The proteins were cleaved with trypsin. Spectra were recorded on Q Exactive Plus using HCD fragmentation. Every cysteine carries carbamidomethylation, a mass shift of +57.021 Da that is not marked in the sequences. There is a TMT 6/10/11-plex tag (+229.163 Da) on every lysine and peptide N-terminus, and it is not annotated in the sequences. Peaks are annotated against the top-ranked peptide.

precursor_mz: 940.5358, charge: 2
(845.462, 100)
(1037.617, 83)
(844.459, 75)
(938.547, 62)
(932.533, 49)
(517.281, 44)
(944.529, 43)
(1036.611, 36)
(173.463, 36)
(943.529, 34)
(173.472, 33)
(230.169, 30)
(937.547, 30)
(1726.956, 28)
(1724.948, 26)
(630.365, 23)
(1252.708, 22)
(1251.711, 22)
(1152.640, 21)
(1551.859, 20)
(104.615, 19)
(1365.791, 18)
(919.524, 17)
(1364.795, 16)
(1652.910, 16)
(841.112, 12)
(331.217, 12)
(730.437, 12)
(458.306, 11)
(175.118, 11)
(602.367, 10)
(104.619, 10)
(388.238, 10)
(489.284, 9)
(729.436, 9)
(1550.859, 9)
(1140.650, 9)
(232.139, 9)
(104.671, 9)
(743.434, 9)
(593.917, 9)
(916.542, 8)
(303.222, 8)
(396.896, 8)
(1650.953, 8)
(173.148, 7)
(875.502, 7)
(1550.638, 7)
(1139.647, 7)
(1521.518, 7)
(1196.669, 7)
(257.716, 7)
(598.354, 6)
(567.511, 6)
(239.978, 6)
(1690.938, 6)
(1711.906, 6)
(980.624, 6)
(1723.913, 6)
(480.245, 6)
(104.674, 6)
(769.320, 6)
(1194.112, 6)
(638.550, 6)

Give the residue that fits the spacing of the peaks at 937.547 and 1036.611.
Taking the difference yields 99.064, in agreement with valine (V), residue mass 99.068.

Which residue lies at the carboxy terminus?
R, that is, arginine.

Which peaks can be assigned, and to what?
- y1, 175.118
- y2, 232.139
- y4, 458.306
- y9, 937.547
- y10, 1036.611
- b1, 331.217
- b2, 388.238
- b3, 517.281
- b4, 630.365
- b5, 729.436
- b6, 844.459
- b7, 943.529
- b9, 1139.647
- b10, 1196.669
- a1, 303.222
- a3, 489.284
- a4, 602.367
- internal PVGPE, 480.245
- tag ion, 230.169
- b9 13C, 1140.650

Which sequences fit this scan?
TGEIVDVPVGPELLGR (confidence 99%)

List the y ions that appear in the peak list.
y1, y2, y4, y9 and y10.